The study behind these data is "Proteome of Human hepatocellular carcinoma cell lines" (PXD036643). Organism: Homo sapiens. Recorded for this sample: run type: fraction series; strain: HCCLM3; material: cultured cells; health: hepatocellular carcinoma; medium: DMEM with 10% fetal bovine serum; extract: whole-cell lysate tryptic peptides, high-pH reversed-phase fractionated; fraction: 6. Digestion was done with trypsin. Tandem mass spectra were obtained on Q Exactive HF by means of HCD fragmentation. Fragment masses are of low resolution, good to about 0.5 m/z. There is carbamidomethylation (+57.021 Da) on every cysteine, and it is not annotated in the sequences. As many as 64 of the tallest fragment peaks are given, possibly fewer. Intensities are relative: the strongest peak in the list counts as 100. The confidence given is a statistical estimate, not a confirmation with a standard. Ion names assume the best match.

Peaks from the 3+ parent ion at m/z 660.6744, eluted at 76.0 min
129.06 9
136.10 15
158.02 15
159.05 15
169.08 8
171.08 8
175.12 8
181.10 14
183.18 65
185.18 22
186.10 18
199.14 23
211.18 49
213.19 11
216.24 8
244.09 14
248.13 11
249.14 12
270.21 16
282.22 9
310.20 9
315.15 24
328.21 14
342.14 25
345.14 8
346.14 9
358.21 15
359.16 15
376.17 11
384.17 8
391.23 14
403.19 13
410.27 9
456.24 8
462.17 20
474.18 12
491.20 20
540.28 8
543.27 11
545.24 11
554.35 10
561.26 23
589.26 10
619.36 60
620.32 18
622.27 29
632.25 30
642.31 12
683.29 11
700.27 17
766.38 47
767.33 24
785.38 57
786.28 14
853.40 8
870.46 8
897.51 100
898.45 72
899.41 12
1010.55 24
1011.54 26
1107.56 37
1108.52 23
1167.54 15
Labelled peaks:
136.10  Imm-Y
158.02  a2 or b3(2+)
169.08  b2-NH3
248.13  y2
315.15  b3
358.21  y3-H2O
376.17  y3
384.17  b4-H2O
491.20  y4
622.27  y5
683.29  b7-NH3
700.27  b7
785.38  y6
786.28  y6 M+1
870.46  b9
1011.54  y8
1167.54  y10
Candidate: NAESLNAIGVLIYMDQTK
Estimated confidence: very high
Precursor mass error: -1.0 ppm
Intensity explained: 23%
Bonds covered: 10 of 17
Organism: Homo sapiens
Precursor neutral mass: 1979.001 Da
Termini: one end was not made by the enzyme
Residues the ladder does not order: N1-E3, S4-A7, T17-K18